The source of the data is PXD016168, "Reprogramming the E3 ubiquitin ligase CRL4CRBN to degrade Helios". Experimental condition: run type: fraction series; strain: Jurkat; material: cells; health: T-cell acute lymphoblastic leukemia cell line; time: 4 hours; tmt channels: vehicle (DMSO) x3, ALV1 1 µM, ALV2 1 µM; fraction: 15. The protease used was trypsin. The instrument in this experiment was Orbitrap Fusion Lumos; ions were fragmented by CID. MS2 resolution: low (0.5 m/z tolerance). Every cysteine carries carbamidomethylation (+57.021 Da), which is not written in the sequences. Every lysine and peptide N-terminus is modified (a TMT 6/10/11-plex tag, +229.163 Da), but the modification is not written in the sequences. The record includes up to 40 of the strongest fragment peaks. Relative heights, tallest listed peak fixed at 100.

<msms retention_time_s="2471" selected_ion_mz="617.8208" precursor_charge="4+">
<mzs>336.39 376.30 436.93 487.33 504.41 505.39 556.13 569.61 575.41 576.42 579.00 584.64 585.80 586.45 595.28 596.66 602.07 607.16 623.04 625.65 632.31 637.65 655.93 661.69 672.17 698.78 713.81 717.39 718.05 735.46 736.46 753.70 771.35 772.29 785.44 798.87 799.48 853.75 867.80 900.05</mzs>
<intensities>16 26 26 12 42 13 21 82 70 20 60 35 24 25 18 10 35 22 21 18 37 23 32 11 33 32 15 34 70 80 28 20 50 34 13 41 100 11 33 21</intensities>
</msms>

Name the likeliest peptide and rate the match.
TPSRPSALAYCYHCAQK (0.99)

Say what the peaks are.
y1 (376.30); y2 (504.41); y3 (575.41); y4 (735.46); y5(2+) (436.93); b4(2+) (336.39); b9(2+) (556.13); b10(2+) (637.65); b12(2+) (798.87); b13(2+) (867.80); b13(3+) (579.00); b14(3+) (632.31); b15(3+) (655.93); a3 or y2-17 (487.33); b11(2+) or y4-18 (717.39); y2 iso1 (505.39); y3 iso1 (576.42); y4 iso1 (736.46)

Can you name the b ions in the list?
b4, b9, b10, b12, b13, b14 and b15.

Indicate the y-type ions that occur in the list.
y1, y2, y3, y4 and y5.